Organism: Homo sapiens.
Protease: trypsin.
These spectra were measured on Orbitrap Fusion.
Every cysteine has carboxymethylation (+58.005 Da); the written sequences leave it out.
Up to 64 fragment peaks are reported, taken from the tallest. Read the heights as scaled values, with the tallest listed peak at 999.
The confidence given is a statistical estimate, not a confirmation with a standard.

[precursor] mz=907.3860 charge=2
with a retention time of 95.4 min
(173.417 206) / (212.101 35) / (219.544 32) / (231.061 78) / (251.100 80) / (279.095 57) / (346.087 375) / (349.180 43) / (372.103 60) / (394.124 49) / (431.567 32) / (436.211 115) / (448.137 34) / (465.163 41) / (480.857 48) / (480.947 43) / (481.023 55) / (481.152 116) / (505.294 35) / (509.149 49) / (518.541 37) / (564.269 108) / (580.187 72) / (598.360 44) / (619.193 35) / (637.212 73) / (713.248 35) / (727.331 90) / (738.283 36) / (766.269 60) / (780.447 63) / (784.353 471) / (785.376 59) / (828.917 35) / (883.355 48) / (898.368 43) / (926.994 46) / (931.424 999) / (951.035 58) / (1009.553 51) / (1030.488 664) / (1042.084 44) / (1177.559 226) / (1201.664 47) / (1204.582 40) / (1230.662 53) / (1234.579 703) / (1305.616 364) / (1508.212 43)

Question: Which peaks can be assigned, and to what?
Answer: 349.18 [y3]; 436.21 [y4]; 564.27 [y5]; 727.33 [y6]; 784.35 [y7]; 931.42 [y8]; 1030.49 [y9]; 1177.56 [y10]; 1234.58 [y11]; 1305.62 [y12]; 231.06 [b2]; 346.09 [b3]; 509.15 [b4]; 580.19 [b5]; 637.21 [b6]; 883.36 [b8]; 619.19 [b6-H2O]; 766.27 [b7-H2O]; 481.15 [a4]; 898.37 [prec-H2O²⁺]; 251.10 [int. DY-CO]; 279.10 [int. DY]; 394.12 [int. DDY]; 465.16 [int. DDYA]

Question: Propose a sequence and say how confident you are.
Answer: DDDYAGFVFGYQSSSR
How sure: secure, 99%

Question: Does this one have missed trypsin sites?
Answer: Missed cleavages: none.

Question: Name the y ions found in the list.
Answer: y3, y4, y5, y6, y7, y8, y9, y10, y11 and y12.